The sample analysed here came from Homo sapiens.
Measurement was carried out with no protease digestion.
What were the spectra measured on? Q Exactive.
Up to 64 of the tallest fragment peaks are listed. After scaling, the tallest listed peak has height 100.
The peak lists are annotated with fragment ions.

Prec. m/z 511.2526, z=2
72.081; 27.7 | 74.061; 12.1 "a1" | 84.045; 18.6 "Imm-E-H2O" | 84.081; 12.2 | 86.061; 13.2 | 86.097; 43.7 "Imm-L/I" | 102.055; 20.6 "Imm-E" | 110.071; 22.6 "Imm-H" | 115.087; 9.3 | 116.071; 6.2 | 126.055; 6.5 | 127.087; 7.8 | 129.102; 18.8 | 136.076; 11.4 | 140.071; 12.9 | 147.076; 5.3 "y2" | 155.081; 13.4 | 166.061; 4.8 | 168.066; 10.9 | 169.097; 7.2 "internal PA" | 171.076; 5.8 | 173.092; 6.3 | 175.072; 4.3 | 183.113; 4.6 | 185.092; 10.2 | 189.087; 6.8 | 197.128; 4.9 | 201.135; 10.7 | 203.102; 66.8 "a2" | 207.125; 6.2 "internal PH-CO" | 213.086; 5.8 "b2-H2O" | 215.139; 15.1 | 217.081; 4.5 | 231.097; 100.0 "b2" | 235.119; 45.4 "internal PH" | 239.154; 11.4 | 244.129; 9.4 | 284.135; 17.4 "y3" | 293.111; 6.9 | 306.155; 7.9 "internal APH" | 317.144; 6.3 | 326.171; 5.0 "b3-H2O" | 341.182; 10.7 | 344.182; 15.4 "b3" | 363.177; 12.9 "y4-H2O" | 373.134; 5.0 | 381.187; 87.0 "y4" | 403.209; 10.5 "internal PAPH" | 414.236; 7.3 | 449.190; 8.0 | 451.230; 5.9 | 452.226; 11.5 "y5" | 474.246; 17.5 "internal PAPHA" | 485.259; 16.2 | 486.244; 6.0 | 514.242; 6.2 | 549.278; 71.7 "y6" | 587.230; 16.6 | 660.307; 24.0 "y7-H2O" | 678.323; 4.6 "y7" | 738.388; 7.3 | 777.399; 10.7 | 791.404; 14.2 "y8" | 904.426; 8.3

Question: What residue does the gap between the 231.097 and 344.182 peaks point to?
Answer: The distance between the peaks is 113.085, which fits the residue mass of leucine or isoleucine (L/I), 113.084.

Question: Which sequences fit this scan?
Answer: TELEPAPHAG
Confidence: very strong, 99%
Competing matches: none

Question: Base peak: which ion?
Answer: The identity of the m/z 231.097 peak is b2: the first 2 residues (TE), charge 1+.